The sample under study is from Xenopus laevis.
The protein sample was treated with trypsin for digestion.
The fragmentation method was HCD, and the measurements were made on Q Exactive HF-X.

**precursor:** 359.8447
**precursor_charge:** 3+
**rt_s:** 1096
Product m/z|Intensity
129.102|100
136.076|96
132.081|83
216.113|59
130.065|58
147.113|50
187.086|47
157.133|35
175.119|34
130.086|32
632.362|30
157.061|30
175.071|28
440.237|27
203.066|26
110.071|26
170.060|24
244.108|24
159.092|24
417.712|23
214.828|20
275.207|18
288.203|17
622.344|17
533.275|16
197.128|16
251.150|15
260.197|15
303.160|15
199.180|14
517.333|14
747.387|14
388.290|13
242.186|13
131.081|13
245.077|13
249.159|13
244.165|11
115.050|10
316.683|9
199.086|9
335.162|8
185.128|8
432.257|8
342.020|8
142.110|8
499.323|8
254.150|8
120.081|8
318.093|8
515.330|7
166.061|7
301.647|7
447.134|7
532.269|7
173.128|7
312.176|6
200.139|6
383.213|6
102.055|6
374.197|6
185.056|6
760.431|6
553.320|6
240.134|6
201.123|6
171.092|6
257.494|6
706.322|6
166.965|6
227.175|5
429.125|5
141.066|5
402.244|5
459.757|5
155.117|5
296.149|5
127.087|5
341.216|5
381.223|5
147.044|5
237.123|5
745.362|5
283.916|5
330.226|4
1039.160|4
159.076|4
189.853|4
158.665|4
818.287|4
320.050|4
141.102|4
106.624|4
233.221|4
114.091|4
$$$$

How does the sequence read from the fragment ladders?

Neutral mass 1076.512 Da (precursor m/z 359.8447, 3+).

With water plus a proton (19.018) as the starting point, the y ladder from the C-terminus reads:
y1 147.113: +128.095 = K
y2 275.207: +128.094 = K
y3 388.290: +113.083 = L/I
y4 517.333: +129.043 = E
y5 632.362: +115.029 = D
y6 747.387: +115.025 = D
Gap from the last y ion to MH+: 330.13 = an unresolved gap

The steps fix [330.13]DDELKK, where a mass stands for residues that they leave open. L is written for L/I.

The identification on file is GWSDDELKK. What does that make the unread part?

The gap of 330.13 is GWS, calculated 330.133.
Peptide mass: 1076.514 Da (calculated).

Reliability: confident, 99%
Assigned peaks:
- imm(E), 102.055
- y1-18, 129.102
- y1-17, 130.086
- y1, 147.113
- imm(W), 159.092
- a2, 216.113
- b2, 244.108
- y2, 275.207
- y5(2+), 316.683
- int SDD, 318.093
- y6(2+), 374.197
- y3, 388.290
- y7(2+), 417.712
- int SDDE, 447.134
- y4-18, 499.323
- y4, 517.333
- y5, 632.362
- y6, 747.387